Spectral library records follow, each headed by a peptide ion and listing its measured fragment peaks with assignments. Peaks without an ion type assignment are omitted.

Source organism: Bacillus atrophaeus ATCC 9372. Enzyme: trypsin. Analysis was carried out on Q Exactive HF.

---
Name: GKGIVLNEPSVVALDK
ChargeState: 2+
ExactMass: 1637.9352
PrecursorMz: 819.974
moz: [129.1028, 130.0859, 147.1120, 186.1229, 262.1387, 270.1797, 327.2015, 328.2318, 356.2276, 375.2232, 427.2982, 446.2595, 455.2962, 545.3242, 568.3787, 811.4617, 828.4789, 957.5242, 1071.5667, 1184.6492, 1193.6847, 1283.7126, 1453.8141]
y: [73, 27, 30, 47, 27, 25, 21, 34, 39, 20, 35, 48, 34, 27, 25, 24, 97, 20, 74, 100, 20, 83, 26]
assignment: ["y1-H2O", "y1-NH3", "y1", "b2", "y2", "internal GIV", "internal VLN", "a4", "b4", "y3", "a5", "y4", "b5", "y5", "b6", "b8", "y8", "y9", "y10", "y11", "b12", "y12", "y14"]
Confidence: very strong, 99%

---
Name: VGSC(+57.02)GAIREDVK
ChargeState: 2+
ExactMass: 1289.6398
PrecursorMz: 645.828
moz: [129.1023, 130.0865, 133.0431, 147.1126, 157.0973, 228.1707, 244.1294, 246.1810, 361.2080, 523.2394, 524.2665, 559.2740, 567.7820, 572.7742, 573.2715, 587.2853, 587.7828, 596.2913, 636.8212, 759.4288, 830.4650, 887.4964, 930.4434, 1027.4614, 1045.4720, 1134.5502, 1144.5483, 1173.5706, 1191.5757]
y: [35, 22, 3, 43, 15, 9, 4, 82, 4, 9, 7, 4, 18, 3, 4, 5, 6, 30, 12, 9, 5, 26, 6, 3, 100, 4, 15, 3, 10]
assignment: ["a2", "y1-NH3", "Imm-C(cam)", "y1", "b2", "y2-H2O", "b3", "y2", "y3", "b10++", "y9++", "y10-NH3++", "y10++", "b11++", "b11++ M+1", "y11-H2O++", "y11-NH3++", "y11++", "prec-H2O++", "y6", "y7", "y8", "b9", "b10-H2O", "b10", "y10", "b11", "y11-H2O", "y11"]
Confidence: very strong, 99%

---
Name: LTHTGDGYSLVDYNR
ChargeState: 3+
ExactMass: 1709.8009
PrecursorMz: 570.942
moz: [136.0755, 173.1282, 175.1190, 185.1647, 187.1432, 201.1230, 213.1588, 239.1127, 272.1341, 279.0966, 289.1609, 333.6651, 435.2006, 452.2243, 567.2518, 625.2950, 666.3204, 682.3104, 762.3751, 779.4051, 817.3774, 827.3604, 845.3760, 866.4328, 914.4017, 932.4000, 1027.4700, 1045.4773]
y: [50, 13, 19, 13, 5, 10, 8, 6, 9, 3, 13, 4, 6, 52, 100, 7, 87, 11, 17, 20, 7, 5, 18, 16, 38, 19, 10, 7]
assignment: ["Imm-Y", "internal SL-CO", "y1", "internal LV-CO", "a2", "internal SL", "internal LV", "internal TH", "y2-NH3", "internal DY", "y2", "y5++", "y3-NH3", "y3", "y4", "b6", "y5", "b7", "y6-NH3", "y6", "a8", "b8-H2O", "b8", "y7", "b9-H2O", "b9", "b10-H2O", "b10"]
Confidence: very strong, 99%

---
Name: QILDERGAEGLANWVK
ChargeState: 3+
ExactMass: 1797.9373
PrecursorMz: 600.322
moz: [129.0660, 129.1021, 130.0861, 143.1171, 147.1128, 157.1335, 159.0913, 171.1123, 185.1288, 214.1544, 224.1385, 229.1184, 242.1508, 246.1810, 372.1638, 432.2587, 452.2485, 497.7549, 546.3083, 594.3172, 594.6460, 617.3429, 618.3290, 656.3406, 656.8304, 665.3479, 675.3428, 722.8605, 779.4034, 787.4421, 795.3922, 812.4175, 866.4436, 1052.4978, 1349.6946]
y: [26, 73, 41, 16, 53, 12, 82, 12, 10, 51, 14, 20, 18, 22, 10, 23, 19, 9, 11, 50, 92, 43, 25, 12, 17, 100, 70, 58, 87, 24, 17, 16, 17, 26, 11]
assignment: ["internal GA", "y1-H2O", "y1-NH3", "internal GL-CO", "y1", "internal LA-CO", "Imm-W", "internal GL", "internal LA", "a2", "b2-H2O", "internal LD", "b2", "y2", "internal ANW", "y3", "b4-H2O", "b9-H2O++", "y4", "prec-H2O+++", "prec-NH3+++", "y5", "b12-H2O++", "y12-H2O++", "y12-NH3++", "y12++", "b13-H2O++", "y13++", "y14++", "y7", "b7-NH3", "b7", "b8-NH3", "b10-NH3", "b13-H2O"]
Confidence: very strong, 99%